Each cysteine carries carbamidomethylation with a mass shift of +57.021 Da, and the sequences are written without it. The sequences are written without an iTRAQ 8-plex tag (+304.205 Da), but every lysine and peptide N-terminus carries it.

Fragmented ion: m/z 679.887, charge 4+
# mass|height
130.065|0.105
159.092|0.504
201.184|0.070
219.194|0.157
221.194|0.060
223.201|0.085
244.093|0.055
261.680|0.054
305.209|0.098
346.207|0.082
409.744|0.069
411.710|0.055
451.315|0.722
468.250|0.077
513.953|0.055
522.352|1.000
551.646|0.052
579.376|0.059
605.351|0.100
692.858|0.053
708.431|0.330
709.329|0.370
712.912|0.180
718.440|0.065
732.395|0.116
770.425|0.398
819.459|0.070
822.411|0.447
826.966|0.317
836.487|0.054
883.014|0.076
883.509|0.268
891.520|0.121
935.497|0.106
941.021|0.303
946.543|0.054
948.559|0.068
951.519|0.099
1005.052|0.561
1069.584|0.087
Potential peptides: {"SSDDILGKDLLDQWAK": "99%"}
Modified residues: only the fixed ones | Chemical formula: C100[13C]21H198N29[15N]3O37 | Monoisotopic mass: 2715.5211 Da | Bonds covered: 11 of 15 | Neutral mass: 2715.519 Da
Ion assignments: 159.092 = W immonium | 244.093 = int(DQ) | 261.680 = y2(2+) | 305.209 = cleaved tag | 346.207 = y3-NH3(2+) | 451.315 = y1 | 522.352 = y2 | 605.351 = int(GKD) | 708.431 = y3 | 709.329 = b4 | 712.912 = b8(2+) | 718.440 = int(LGKD) | 770.425 = b9(2+) | 819.459 = y4-NH3 | 822.411 = b5 | 826.966 = b10(2+) | 836.487 = y4 | 883.014 = y10-NH3(2+) | 883.509 = b11(2+) | 891.520 = y10(2+) | 935.497 = b6 | 941.021 = b12(2+) | 951.519 = y5 | 1005.052 = b13(2+)

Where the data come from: The sample originates from Phaeodactylum tricornutum. Recorded for this sample: material: cells. Protease: trypsin. MS used: LTQ Orbitrap Velos.